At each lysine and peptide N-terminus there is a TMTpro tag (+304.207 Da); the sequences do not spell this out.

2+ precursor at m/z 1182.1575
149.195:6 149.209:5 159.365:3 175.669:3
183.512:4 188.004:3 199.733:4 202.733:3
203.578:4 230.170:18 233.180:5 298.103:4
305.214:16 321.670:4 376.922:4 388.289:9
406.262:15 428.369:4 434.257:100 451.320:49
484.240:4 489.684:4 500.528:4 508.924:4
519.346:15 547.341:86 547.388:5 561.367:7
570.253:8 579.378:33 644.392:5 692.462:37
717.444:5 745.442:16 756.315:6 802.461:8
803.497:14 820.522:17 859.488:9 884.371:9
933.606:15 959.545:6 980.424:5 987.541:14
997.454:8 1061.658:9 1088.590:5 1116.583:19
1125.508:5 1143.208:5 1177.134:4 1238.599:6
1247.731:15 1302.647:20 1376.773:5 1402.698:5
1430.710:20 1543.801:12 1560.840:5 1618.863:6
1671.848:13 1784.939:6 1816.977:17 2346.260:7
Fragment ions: y1 +K 451.32 | y2 +Q 579.38 | y3 +L 692.46 | y4 +Q 820.52 | y5 +L 933.61 | y6 +Q 1061.66 | y8 +GE 1247.73 | y9 +E 1376.77 | y12 +GGQ 1618.86 | y14 +PT 1816.98 | b1 +E 434.26 | b2 +L 547.34 | b3 +P 644.39 | b4 +T 745.44 | b5 +G 802.46 | b6 +G 859.49 | b7 +Q 987.54 | b8 +E 1116.58 | b10 +GE 1302.65 | b11 +Q 1430.71 | b12 +L 1543.80 | b13 +Q 1671.85 | b14 +L 1784.94 | y2-18 561.37 | y4-17 803.50 | a1 406.26 | a2 519.35 | a4 717.44 | a7 959.55 | a8 1088.59 | internal-PTGGQE 570.25 | intact tag 305.21
Ranking:
  ELPTGGQEGEQLQLQK	very high
Calculated mass: 2362.2989 Da
Explained intensity: 79%
Bonds covered: 14 of 15
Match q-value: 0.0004
Neutral mass: 2362.300 Da
Residues whose order the peaks leave open: G9-E10

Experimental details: Organism of origin: Mus musculus. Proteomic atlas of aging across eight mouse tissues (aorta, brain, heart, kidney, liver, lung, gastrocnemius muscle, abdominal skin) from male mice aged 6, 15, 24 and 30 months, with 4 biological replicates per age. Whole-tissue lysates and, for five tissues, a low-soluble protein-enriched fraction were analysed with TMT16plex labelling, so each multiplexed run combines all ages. The sample: strain: C57BL/6J; genotype: wild type; mixed in run: ages 6, 15, 24 and 30 months. enzyme=trypsin. Acquisition instrument: Orbitrap Fusion Lumos.